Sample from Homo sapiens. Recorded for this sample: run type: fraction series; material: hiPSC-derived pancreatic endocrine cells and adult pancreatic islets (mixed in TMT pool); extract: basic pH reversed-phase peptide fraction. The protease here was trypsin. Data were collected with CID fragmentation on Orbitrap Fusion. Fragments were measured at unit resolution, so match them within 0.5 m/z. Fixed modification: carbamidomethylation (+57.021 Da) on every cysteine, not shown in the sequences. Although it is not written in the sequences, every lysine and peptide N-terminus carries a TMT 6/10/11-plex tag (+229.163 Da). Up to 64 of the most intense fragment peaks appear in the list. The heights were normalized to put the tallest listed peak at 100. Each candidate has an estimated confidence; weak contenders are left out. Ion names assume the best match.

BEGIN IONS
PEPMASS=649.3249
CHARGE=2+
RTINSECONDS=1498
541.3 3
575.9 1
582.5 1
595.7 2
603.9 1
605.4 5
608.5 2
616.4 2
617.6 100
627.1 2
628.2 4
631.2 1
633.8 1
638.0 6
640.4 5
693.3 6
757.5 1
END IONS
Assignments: 605.4 [b3] | 640.4 [prec-H2O²⁺] | 693.3 [y6]
Top candidate: LM[+15.9949]DVCATSR [60%]; alternatively another sequence or form [40%]